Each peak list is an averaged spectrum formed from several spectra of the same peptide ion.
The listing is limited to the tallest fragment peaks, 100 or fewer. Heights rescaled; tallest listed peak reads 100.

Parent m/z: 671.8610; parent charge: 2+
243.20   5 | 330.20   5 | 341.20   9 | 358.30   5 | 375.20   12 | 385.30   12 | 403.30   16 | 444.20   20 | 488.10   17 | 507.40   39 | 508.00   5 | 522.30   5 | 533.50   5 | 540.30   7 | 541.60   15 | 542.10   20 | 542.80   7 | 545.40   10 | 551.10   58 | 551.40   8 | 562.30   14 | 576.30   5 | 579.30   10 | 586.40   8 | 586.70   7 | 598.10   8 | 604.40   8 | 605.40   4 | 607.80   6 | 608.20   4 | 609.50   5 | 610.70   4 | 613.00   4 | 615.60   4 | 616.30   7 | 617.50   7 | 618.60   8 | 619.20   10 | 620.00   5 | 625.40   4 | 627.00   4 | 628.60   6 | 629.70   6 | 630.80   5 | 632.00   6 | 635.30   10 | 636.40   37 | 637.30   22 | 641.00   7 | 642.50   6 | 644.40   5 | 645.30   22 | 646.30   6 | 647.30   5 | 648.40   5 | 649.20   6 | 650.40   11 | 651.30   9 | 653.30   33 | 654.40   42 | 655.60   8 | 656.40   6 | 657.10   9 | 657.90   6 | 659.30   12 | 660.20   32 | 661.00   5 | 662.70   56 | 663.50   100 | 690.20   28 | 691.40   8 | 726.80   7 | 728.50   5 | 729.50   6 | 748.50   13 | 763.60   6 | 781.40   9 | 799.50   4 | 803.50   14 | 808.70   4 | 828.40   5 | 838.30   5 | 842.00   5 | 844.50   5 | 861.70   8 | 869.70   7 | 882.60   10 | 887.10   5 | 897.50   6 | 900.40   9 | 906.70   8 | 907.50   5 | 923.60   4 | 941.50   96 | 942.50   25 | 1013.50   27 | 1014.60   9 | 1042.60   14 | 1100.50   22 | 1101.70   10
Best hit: IESPLIQC[Carbamidomethyl]LNR [very high, 99%]
PTMs: carbamidomethylation on C8
Calculated monoisotopic mass: 1341.7075 Da
Share of listed intensity explained: 37%
Backbone bonds with an ion: 6 of 10
From protein: Anaphase spindle elongation protein 1 (ase1, Q9HDY1)
Position in protein: 111-121
Taxon: Schizosaccharomyces pombe
Assigned peaks: 243.20 is b2 | 330.20 is b3 | 507.40 is y8 2+ | 522.30 is b5-H2O | 540.30 is b5 | 551.10 is y9 2+ | 562.30 is y4 | 635.30 is b6-H2O | 653.30 is b6 | 662.70 is precursor-H2O 2+ | 690.20 is y5 | 781.40 is b7 | 803.50 is y6 | 941.50 is b8 | 942.50 is b8 13C | 1013.50 is y8 | 1014.60 is y8 13C | 1100.50 is y9 | 1101.70 is y9 13C

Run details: Sample organism: Schizosaccharomyces pombe. Fragmented by CID. Fragment masses are of low resolution, good to about 0.5 m/z.